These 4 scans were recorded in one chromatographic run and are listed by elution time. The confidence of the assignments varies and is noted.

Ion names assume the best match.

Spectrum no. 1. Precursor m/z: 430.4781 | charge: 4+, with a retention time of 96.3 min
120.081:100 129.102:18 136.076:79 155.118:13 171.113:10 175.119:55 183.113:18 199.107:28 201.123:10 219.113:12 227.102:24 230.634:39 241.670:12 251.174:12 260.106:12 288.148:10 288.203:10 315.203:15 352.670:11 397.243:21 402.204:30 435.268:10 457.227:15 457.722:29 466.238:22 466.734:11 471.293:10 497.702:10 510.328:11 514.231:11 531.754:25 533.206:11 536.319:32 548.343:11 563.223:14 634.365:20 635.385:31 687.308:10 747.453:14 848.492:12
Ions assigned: 120.081 (F immonium); 175.119 (y1+); 230.634 (y3++); 251.174 (b2-NH3+); 260.106 (internal-MQ); 288.148 (y4++); 352.670 (y5++); 397.243 (b3+); 402.204 (y6++); 457.227 (y7-H2O++); 457.722 (y7-NH3++); 466.238 (y7++); 510.328 (b4+); 531.754 (y8++); 687.308 (y5-NH3+)
Possible peptides:
1) (+26)-LKEIFMQVEDERR | 0.90
Share of listed intensity explained: 47%

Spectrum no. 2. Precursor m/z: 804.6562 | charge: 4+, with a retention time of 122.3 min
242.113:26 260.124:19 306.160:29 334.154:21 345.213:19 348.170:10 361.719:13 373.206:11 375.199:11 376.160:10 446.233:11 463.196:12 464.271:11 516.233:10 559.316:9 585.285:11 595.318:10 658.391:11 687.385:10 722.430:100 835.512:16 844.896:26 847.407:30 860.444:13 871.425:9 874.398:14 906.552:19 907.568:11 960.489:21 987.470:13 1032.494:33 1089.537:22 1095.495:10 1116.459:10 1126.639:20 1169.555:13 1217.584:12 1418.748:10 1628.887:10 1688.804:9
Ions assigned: 242.113 (b3-H2O+); 260.124 (b3+); 345.213 (a4+); 361.719 (y6++); 373.206 (b4+); 722.430 (y6+); 835.512 (y7+); 906.552 (y8+); 1126.639 (y10+); 1418.748 (y12+); 1628.887 (y14+)
Possible peptides:
1) TTGIVM(ox)DSGDGVTHTVPIYEGYALP(ox)HAILR | 0.30
2) TTGIVM(ox)DSGDGVTHTVPIYEGYALPH(ox)AILR | 0.05
3) other | 0.65
The fragments leave the site open.

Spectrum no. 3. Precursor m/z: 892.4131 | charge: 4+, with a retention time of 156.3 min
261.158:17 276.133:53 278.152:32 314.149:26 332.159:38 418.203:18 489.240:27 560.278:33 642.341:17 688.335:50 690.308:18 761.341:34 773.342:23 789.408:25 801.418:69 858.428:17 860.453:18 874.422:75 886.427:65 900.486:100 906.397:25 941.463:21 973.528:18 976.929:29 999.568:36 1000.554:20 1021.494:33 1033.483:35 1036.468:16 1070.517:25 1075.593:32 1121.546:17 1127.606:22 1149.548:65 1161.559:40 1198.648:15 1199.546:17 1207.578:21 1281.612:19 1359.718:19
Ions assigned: 278.152 (y2+); 314.149 (internal-PSF-H2O); 332.159 (internal-PSF); 690.308 (b5+); 761.341 (b6+); 874.422 (b7+); 941.463 (y8+); 1021.494 (b8+); 1070.517 (y9+); 1149.548 (b9+); 1207.578 (y10+)
Possible peptides:
1) FRC(cam)PEALFQPSFLGM(diox)ESC(cam)GIHETTFNSIMK | 0.35
2) other | 0.65

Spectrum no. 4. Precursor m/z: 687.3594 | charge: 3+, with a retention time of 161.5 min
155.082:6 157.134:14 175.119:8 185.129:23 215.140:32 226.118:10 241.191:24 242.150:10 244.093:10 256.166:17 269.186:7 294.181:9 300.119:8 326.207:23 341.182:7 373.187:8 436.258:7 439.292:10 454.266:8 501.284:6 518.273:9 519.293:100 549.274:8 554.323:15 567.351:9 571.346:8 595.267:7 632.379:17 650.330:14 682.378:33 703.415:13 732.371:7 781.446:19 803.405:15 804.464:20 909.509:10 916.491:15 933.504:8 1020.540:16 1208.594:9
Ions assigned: 155.082 (internal-PG); 157.134 (internal-AL-CO); 185.129 (internal-AL); 226.118 (internal-PGA); 241.191 (a2+); 244.093 (internal-DQ); 269.186 (b2+); 294.181 (y2+); 326.207 (b3+); 373.187 (internal-PGAF); 439.292 (b4+); 519.293 (y5+); 554.323 (b5+); 632.379 (y6+); 682.378 (b6+); 703.415 (y7+); 781.446 (b7+); 804.464 (y8+); 909.509 (b9+); 933.504 (y9+); 1020.540 (y10+); 1208.594 (y12+)
Possible peptides:
1) (ac)-IIGLDQVAGMSETALPGAFK | 0.90
Share of listed intensity explained: 68%

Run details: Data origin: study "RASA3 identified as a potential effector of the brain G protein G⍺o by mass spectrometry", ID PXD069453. The biological material was derived from Mus musculus. The protease here was trypsin. Note that the data were acquired on Q Exactive Plus with HCD fragmentation.